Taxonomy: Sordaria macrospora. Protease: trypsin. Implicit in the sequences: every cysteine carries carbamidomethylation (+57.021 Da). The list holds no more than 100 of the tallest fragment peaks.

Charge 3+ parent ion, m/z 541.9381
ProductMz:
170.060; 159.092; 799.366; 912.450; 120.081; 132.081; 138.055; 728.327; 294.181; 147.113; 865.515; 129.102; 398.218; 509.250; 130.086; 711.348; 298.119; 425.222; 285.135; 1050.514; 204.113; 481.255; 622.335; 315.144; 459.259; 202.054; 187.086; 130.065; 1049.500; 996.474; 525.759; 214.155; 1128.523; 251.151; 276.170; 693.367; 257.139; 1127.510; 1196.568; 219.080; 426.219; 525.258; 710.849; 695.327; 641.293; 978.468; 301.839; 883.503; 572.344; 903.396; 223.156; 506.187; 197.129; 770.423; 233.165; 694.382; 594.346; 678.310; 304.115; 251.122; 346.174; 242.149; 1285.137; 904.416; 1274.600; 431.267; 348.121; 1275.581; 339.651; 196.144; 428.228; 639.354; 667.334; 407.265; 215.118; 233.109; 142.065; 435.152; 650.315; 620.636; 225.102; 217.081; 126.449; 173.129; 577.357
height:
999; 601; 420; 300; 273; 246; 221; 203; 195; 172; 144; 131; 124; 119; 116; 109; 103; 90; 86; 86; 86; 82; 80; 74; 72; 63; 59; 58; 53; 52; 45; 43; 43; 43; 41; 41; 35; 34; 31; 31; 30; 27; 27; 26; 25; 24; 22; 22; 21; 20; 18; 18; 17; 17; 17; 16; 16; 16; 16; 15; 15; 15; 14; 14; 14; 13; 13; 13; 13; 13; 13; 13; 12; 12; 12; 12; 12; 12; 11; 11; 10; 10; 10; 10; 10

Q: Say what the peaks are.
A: 147.113 (y1); 294.181 (y2); 425.222 (y3); 641.293 (y5); 728.327 (y6); 799.366 (y7); 912.450 (y8); 1049.500 (y9); 525.258 (y9²⁺); 1196.568 (y10); 315.144 (b2); 428.228 (b3); 129.102 (y1-H2O); 130.086 (y1-NH3); 276.170 (y2-H2O); 710.849 (y12-NH3²⁺); 298.119 (b2-NH3); 695.327 (b5-NH3); 214.155 (int(QI-CO)); 217.081 (int(SE)); 223.156 (int(HL-CO)); 242.149 (int(QI)); 251.151 (int(HL)); 257.139 (int(FH-CO)); 285.135 (int(FH)); 304.115 (int(SSE)); 348.121 (int(SEM)); 398.218 (int(IFH)); 435.152 (int(SSEM)); 120.081 (imm. F); 159.092 (imm. W)

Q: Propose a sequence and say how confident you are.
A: WQIFHLASSEMFK
Probability correct: 99%

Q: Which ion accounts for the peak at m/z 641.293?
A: At m/z 641.293: y5, corresponding to the last 5 residues (SEMFK), charge 1+.

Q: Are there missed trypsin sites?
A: Missed sites: 0.

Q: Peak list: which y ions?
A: y1, y2, y3, y5, y6, y7, y8, y9 and y10.